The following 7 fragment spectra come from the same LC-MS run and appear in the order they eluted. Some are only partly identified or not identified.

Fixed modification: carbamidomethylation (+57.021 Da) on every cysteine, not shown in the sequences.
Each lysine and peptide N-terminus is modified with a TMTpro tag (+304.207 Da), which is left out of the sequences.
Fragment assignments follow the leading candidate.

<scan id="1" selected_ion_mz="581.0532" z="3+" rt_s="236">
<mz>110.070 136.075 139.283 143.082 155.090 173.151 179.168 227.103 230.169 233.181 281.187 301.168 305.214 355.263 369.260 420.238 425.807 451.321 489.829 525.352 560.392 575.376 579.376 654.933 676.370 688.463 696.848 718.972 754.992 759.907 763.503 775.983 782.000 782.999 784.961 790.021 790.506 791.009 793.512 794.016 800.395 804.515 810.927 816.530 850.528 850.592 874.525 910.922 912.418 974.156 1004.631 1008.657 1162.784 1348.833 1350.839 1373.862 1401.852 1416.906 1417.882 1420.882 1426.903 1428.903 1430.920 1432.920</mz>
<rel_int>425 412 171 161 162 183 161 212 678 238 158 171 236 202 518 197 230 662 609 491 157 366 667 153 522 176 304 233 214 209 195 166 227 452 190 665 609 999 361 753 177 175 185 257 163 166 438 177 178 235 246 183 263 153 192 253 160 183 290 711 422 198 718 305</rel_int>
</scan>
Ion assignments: tag ion (305.214); b1^2 (369.260); b2^2 (425.807); y1 (451.321); b3^2 (489.829); b4^2 (525.352); precursor-17^3 (575.376); y2 (579.376); y4 (763.503); b2 (850.592); y5-17 (874.525); y6 (1004.631); b5 (1162.784)
Peptide matches: {"KIQALQK": "50%", "KLQALQK": "25%"}
The I/L forms fit the peaks equally well.
Observed mass: 1740.138 Da

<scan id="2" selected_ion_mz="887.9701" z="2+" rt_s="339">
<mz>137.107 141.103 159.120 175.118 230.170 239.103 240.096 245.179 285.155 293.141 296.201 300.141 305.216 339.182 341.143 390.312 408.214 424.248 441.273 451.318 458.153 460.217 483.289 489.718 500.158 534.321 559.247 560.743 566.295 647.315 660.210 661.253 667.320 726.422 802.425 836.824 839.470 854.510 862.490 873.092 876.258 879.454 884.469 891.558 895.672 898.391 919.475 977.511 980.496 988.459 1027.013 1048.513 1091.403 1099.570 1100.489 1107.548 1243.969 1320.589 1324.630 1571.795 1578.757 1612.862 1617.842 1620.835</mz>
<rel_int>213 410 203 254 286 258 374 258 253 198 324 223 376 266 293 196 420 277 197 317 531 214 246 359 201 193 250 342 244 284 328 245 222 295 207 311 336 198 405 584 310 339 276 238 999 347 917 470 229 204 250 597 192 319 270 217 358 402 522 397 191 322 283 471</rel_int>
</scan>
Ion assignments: no assignments
Peptide matches: none found
Observed mass: 1773.926 Da

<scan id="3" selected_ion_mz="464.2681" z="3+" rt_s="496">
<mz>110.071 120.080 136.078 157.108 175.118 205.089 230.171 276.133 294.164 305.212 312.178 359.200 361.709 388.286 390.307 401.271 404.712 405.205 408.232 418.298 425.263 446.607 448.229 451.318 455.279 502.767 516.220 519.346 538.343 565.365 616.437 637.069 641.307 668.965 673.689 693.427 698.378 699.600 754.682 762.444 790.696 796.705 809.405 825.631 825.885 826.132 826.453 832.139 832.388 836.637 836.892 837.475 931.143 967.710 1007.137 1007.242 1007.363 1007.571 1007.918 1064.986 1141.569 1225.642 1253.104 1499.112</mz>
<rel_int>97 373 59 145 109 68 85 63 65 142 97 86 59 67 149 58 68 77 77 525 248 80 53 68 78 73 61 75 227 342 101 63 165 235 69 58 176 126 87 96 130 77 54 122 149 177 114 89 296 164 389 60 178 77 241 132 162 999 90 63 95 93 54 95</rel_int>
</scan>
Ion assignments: imm(H) (110.071); imm(F) (120.080); y1-18 (157.108); y1 (175.118); tag ion (305.212); y2 (312.178); a1 (390.307); y6-17^2 (405.205); y3-17 (408.232); b1 (418.298); y3 (425.263); y4 (538.343); b2 (565.365); b3 (693.427); y5 (698.378); y6-17 (809.405)
Peptide matches: {"LFQCLLHR": "98%"}
Calculated monoisotopic mass: 1389.7876 Da
From protein: X-ray repair cross-complementing protein 5 (XRCC5, P13010)
Position in protein: 490-497
Taxon: Homo sapiens
Observed mass: 1389.782 Da

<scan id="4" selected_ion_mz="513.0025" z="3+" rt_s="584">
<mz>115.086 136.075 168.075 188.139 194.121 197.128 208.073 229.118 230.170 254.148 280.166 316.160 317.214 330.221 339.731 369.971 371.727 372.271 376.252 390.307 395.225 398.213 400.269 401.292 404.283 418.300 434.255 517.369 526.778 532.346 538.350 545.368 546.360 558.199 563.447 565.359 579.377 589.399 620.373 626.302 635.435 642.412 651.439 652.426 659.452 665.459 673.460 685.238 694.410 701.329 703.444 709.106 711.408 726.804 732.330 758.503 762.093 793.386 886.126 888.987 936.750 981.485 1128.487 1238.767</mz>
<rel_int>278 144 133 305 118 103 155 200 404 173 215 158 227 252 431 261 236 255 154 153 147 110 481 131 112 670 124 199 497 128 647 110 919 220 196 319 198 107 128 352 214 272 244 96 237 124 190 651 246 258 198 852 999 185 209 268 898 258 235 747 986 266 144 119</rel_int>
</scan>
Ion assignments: y3-18^2 (317.214); a1 (390.307); b1 (418.300); y2 (538.350); b2 (546.360); b3-17 (642.412); y3 (651.439); b3 (659.452); b4 (758.503)
Peptide matches: {"LQLVQLSK": "75%"}
Observed mass: 1535.986 Da

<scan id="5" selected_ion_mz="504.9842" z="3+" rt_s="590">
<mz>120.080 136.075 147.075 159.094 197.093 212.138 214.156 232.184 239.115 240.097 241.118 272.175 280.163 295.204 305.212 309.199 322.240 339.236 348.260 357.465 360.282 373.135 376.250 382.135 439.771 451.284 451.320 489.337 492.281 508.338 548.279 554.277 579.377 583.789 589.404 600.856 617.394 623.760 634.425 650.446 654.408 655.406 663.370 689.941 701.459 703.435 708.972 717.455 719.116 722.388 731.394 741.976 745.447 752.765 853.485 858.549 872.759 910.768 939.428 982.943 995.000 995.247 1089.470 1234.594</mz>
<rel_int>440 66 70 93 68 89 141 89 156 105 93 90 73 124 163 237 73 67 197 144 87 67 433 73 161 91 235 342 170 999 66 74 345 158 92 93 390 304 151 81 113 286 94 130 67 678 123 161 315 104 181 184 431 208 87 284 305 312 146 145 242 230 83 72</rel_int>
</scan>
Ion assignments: imm(F) (120.080); tag ion (305.212); a1 (348.260); b1 (376.250); y1 (451.320); b2 (489.337); y2 (508.338); a3 (589.404); b3 (617.394); y3 (655.406); a4 (717.455); b4 (745.447); b5 (858.549)
Peptide matches: {"AIQQLFGK": "95%"}
Calculated monoisotopic mass: 1511.9321 Da
From protein: Vacuolar protein sorting-associated protein 53 homolog (VPS53, Q5VIR6)
Position in protein: 103-110
Taxon: Homo sapiens
Observed mass: 1511.931 Da

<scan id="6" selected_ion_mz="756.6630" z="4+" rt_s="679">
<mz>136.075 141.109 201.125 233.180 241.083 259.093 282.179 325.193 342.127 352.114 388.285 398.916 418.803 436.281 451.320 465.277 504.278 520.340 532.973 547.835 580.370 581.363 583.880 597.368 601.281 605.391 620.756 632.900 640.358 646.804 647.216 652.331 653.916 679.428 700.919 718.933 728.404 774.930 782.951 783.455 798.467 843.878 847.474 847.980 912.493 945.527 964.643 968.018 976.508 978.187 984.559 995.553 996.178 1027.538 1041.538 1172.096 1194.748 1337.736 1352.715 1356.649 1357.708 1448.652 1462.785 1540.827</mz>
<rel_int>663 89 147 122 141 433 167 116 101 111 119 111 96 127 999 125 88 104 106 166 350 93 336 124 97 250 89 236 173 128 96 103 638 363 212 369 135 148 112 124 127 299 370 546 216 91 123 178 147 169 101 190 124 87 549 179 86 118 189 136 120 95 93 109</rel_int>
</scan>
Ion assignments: no assignments
Peptide matches: no reliable match
Observed mass: 3022.623 Da

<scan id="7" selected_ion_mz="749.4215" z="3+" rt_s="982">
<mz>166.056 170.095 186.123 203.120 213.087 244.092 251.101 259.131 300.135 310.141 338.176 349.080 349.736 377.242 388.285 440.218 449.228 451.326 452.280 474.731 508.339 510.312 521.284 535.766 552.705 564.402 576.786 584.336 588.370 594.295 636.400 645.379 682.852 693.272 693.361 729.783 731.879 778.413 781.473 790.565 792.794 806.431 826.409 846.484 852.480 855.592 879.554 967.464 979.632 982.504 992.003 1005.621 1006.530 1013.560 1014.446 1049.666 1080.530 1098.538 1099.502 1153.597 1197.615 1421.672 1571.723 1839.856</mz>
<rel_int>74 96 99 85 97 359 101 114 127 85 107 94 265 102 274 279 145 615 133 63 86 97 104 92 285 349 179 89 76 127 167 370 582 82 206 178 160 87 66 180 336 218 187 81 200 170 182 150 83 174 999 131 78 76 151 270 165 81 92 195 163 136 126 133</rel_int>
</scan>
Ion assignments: y1 (451.326); b1 (452.280); y2 (564.402); b3-18 (693.361); y4 (790.565); b4 (826.409); b6-17 (967.464); y6 (1049.666); b7-18 (1080.530); b7 (1098.538)
Peptide matches: {"FMQDASNVMQLLLK": "80%"}
Observed mass: 2245.243 Da

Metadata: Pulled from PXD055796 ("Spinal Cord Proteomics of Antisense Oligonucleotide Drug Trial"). Sample: Homo sapiens. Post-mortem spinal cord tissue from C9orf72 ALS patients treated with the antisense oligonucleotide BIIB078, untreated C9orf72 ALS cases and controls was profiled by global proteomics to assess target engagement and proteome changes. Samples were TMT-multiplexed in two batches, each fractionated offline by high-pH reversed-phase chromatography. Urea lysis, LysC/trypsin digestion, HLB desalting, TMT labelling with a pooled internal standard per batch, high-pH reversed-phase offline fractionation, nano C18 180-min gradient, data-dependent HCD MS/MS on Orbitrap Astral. Experimental condition: run type: fraction series; material: spinal cord tissue; extract: high-pH reversed-phase peptide fraction; fraction: 43. Digestion of the proteins employed trypsin. Tandem mass spectra were obtained on Orbitrap Astral by means of HCD fragmentation.